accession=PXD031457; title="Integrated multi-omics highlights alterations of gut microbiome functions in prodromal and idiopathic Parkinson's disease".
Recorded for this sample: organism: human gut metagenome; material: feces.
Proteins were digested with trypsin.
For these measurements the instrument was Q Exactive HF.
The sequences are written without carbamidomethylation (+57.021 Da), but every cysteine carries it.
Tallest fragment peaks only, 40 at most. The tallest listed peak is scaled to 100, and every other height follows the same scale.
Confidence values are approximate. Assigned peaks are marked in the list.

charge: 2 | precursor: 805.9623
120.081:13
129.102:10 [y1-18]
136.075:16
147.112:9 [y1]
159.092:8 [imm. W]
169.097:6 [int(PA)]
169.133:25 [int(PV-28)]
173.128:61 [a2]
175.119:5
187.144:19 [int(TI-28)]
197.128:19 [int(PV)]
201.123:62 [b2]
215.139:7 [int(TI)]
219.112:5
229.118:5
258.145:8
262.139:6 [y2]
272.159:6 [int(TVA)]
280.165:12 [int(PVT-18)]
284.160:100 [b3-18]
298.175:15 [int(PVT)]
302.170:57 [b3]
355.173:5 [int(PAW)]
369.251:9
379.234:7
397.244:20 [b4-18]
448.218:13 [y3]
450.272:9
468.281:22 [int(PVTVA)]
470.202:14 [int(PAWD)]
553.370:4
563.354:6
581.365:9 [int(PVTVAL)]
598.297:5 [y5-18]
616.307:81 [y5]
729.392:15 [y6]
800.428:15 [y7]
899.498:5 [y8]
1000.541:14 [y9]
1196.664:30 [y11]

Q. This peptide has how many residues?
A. Its length is 15 residues.

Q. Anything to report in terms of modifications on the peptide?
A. No.

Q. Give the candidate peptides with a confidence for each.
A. TVTIPVTVALPAWDK (99%)

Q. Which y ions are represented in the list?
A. y1, y2, y3, y5, y6, y7, y8, y9 and y11.

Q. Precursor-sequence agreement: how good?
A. From the calculated m/z, 805.9612, an error of +1.3 ppm follows.

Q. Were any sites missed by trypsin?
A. No site was missed.

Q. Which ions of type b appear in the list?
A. b2 and b3.